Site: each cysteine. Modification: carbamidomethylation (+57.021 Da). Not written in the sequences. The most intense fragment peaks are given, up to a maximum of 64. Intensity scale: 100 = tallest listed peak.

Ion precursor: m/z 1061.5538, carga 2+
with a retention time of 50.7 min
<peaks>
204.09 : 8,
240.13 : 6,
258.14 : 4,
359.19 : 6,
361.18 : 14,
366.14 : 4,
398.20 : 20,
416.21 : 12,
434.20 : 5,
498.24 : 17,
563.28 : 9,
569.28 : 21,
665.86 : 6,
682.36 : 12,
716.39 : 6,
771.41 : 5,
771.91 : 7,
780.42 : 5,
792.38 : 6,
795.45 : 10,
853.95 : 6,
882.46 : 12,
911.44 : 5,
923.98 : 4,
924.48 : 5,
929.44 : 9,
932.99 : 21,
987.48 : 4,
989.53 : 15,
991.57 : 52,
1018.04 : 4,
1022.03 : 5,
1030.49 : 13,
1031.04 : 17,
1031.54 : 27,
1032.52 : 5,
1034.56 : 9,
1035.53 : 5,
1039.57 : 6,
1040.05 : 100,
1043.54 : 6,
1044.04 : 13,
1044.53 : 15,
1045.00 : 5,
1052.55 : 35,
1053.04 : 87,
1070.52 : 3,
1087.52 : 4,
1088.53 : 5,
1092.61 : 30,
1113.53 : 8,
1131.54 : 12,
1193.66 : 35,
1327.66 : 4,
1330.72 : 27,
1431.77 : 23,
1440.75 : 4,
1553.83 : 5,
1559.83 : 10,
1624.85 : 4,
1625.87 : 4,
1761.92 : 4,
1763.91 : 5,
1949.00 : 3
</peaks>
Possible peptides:
- [+43.0058]-TITGFQTHTTPVLLAHGER: 99%
Mods: carbamylation on the N-terminus | Formula: C93H148N28O29 | Share of listed intensity explained: 71% | Cleavages seen: 15 of 18 | Source protein: 26S proteasome non-ATPase regulatory subunit 2 (PSMD2, Q13200) | Location: 861-879 | Species: Homo sapiens | Observed mass: 2121.093 Da | Order taken from the database: P11-V12, G17-R19
Identified fragments: y3+ at 361.18; y4+ at 498.24; y5+ at 569.28; y6+ at 682.36; y7+ at 795.45; y9+ at 991.57; y10+ at 1092.61; y11+ at 1193.66; y12+ at 1330.72; y12++ at 665.86; y13+ at 1431.77; y13++ at 716.39; y14+ at 1559.83; y14++ at 780.42; y15++ at 853.95; y16+ at 1763.91; y16++ at 882.46; y17++ at 932.99; y18++ at 989.53; b2+ at 258.14; b3+ at 359.19; b4+ at 416.21; b5+ at 563.28; b7+ at 792.38; b8+ at 929.44; b9+ at 1030.49; b10+ at 1131.54; b12+ at 1327.66; b13+ at 1440.75; b14+ at 1553.83; b15+ at 1624.85; b16+ at 1761.92; y14-H2O++ at 771.41; y14-NH3++ at 771.91; y17-H2O++ at 923.98; y17-NH3++ at 924.48; b2-H2O+ at 240.13; b4-H2O+ at 398.20; b8-H2O+ at 911.44; b10-H2O+ at 1113.53; precursor-H2O++ at 1052.55; precursor-NH3++ at 1053.04; int(TGFQ) at 434.20; b15+ iso1 at 1625.87

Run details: Origin (species): Homo sapiens. Experimental condition: strain: BT-474; material: cultured breast cancer cells; extract: full proteome, hydrophilic strong anion exchange fractionation; fraction: 4. Protease used: trypsin. Fragmentation | HCD.